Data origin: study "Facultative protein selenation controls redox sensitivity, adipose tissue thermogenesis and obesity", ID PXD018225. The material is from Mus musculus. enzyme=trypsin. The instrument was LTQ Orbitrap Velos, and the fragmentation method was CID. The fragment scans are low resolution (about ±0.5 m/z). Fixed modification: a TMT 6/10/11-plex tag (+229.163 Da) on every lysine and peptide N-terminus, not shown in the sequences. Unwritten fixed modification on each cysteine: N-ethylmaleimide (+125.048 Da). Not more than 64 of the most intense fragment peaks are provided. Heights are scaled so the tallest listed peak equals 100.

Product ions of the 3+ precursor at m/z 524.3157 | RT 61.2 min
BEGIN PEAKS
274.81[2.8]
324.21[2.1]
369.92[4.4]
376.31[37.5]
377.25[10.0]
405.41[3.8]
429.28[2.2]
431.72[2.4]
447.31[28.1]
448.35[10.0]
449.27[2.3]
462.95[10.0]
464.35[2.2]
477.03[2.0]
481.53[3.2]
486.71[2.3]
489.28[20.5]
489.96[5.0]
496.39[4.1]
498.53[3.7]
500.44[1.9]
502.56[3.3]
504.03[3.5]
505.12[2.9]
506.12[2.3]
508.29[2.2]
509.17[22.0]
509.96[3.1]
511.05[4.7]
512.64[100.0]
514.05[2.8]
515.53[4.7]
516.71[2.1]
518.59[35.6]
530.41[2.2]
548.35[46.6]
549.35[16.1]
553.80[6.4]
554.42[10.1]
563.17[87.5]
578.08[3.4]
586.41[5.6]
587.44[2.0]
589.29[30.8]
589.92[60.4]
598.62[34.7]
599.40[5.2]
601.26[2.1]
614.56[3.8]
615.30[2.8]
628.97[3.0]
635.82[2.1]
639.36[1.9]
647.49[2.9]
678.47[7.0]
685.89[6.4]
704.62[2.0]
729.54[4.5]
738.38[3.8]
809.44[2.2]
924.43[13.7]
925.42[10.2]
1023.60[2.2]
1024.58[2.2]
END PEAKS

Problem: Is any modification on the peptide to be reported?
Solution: Negative.

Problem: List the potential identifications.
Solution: FVYVADVTAK, probability 0.99

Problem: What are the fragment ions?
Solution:
* 376.31 = y1
* 429.28 = y2-H2O
* 447.31 = y2
* 462.95 = b6 2+
* 512.64 = b7 2+
* 518.59 = prec-H2O 3+
* 548.35 = y3
* 549.35 = y3 M+1
* 563.17 = b8 2+
* 598.62 = b9 2+
* 639.36 = b3
* 647.49 = y4
* 738.38 = b4
* 809.44 = b5
* 924.43 = b6
* 925.42 = b6 M+1
* 1023.60 = b7

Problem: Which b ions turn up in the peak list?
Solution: b3, b4, b5, b6, b7, b8 and b9.

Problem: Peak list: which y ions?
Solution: y1, y2, y3 and y4.

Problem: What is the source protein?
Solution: Serum paraoxonase/lactonase 3 (Pon3, Q62087), residues 233 to 242.

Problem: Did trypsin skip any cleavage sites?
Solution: No, none.